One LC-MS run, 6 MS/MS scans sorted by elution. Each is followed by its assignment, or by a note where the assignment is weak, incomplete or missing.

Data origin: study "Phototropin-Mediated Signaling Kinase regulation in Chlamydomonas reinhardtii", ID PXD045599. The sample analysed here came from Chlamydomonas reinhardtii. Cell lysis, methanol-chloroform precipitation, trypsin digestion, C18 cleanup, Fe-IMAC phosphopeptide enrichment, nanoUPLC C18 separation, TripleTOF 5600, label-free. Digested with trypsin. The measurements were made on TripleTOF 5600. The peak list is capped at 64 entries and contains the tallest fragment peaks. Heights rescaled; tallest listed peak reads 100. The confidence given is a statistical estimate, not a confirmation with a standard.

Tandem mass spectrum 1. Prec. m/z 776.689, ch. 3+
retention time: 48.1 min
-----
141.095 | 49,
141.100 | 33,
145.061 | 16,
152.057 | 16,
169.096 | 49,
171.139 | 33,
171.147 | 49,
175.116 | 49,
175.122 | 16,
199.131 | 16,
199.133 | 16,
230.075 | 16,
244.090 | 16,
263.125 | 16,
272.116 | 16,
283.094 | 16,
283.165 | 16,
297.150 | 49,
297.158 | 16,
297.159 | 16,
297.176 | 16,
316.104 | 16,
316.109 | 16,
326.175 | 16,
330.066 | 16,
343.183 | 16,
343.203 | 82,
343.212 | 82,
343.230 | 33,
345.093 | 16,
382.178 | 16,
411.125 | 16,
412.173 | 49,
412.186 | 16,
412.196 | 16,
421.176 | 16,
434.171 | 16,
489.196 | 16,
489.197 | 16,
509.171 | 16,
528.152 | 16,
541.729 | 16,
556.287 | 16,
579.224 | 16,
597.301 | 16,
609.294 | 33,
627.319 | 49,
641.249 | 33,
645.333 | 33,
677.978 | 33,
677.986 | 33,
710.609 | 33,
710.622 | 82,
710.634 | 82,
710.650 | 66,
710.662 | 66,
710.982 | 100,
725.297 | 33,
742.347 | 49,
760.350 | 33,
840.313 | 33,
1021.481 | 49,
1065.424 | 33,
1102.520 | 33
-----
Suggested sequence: VVPAQDGGDEAAVAAHDAGSS(+79.97)PAR (moderate, 65%) / VVPAQDGGDEAAVAAHDAGS(+79.97)SPAR (very weak, 20%)
Ion assignments (best match): 343.212 = y3 | 710.634 = y22+++ | 171.147 = a2 | 175.116 = y1 | 627.319 = y7-H3PO4 | 742.347 = y8-H3PO4 | 1021.481 = y11-H3PO4 | 725.297 = y7 | 840.313 = y8 | 230.075 = internal DGG | 489.196 = y9++ | 556.287 = y6-H3PO4 | 579.224 = y5-H2O

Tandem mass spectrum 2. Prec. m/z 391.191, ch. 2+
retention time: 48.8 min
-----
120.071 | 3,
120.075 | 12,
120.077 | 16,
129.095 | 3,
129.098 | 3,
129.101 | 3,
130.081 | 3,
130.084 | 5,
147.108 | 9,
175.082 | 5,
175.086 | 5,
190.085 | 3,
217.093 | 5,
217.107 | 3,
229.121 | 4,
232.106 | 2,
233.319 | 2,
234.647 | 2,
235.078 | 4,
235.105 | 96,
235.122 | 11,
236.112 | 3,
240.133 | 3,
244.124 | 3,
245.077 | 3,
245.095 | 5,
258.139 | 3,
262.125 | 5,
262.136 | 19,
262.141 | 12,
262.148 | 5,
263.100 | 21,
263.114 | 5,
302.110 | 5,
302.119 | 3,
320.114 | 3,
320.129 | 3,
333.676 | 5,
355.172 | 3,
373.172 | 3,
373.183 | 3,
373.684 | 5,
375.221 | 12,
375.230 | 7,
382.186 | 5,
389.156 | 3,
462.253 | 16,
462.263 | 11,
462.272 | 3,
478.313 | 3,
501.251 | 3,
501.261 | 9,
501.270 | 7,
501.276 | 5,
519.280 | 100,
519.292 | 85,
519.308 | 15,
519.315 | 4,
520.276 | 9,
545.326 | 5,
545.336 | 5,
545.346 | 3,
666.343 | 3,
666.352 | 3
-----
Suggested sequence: DFGSLDK (strong, 95%)
PTMs: none
Residues the ladder does not order: D6-K7
Ion assignments: 519.280 = y5 | 235.105 = a2 | 263.100 = b2 | 462.253 = y4 | 262.141 = y2 | 375.221 = y3 | 501.270 = y5-H2O | 130.084 = y1-NH3 | 245.095 = b2-H2O | 302.110 = b3-H2O | 333.676 = y6++ | 382.186 = prec-H2O++ | 129.101 = y1-H2O | 244.124 = y2-H2O | 320.129 = b3 | 373.172 = internal GSLD | 666.343 = y6

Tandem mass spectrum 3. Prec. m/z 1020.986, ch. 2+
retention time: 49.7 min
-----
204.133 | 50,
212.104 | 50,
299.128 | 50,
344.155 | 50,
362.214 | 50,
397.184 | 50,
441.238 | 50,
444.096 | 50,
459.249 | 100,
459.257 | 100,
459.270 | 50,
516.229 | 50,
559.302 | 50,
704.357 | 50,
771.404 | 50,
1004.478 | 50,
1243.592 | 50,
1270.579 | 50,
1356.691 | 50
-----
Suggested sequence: ATASGGAALAS(+79.97)VENGSSAPSAGK (strong, 85%)
PTMs: phosphorylation on S11
Residues the ladder does not order: A1-A10, S11-V12, E13-G15, S16-A18, P19-A21, G22-K23
Ion assignments: 459.257 = y5 | 204.133 = y2 | 441.238 = y5-H2O | 704.357 = y8 | 771.404 = b10 | 1004.478 = y11 | 1243.592 = y14-H3PO4 | 1356.691 = y15-H3PO4

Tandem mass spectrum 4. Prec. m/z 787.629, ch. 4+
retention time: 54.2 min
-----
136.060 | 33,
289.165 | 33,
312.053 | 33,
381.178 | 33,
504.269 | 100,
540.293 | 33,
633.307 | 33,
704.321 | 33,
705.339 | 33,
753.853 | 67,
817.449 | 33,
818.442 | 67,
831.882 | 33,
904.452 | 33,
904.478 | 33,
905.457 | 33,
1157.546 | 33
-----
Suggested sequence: S(+79.97)SGVGDRRPSQEGLPGPEASQASLAESQGGR (very weak, 25%) / SS(+79.97)GVGDRRPSQEGLPGPEASQASLAESQGGR (very weak, 20%) / SSGVGDRRPS(+79.97)QEGLPGPEASQASLAESQGGR (very weak, 10%)
Ion assignments (best match): 753.853 = b14++ | 289.165 = y3 | 312.053 = b3 | 381.178 = internal PGPE | 633.307 = y6 | 704.321 = y7 | 904.452 = y9 | 905.457 = y9 isotope

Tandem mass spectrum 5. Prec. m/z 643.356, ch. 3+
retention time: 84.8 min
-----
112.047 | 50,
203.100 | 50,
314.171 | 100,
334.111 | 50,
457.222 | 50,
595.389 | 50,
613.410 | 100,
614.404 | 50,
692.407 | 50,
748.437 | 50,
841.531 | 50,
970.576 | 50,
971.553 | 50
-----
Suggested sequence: ADM(+15.99)VIEAVIEDIPLKQK (strong, 90%)
PTMs: oxidation on M3
Residues the ladder does not order: A1-M3, I5-I9, D11-I12, P13-K17
Ion assignments: 613.410 = y5 | 334.111 = b3 | 748.437 = y13++ | 841.531 = y7 | 970.576 = y8

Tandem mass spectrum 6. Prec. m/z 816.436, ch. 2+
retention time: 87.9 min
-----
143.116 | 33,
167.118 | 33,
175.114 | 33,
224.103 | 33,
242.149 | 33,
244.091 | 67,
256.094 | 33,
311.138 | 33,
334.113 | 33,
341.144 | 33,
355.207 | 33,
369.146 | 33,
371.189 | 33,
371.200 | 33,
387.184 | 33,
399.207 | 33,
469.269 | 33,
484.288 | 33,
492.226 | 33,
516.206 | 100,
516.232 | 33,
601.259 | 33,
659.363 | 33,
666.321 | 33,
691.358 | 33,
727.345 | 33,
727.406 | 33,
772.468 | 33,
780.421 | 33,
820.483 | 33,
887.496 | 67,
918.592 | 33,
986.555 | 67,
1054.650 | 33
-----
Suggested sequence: QDAAFLVDLAALQEK (strong, 90%)
PTMs: none
Residues the ladder does not order: Q1-D2, A3-L6, A10-K15
Ion assignments: 516.206 = b5-NH3 | 244.091 = b2 | 887.496 = y8 | 986.555 = y9 | 369.146 = b4-NH3 | 387.184 = y3-NH3 | 659.363 = y6 | 772.468 = y7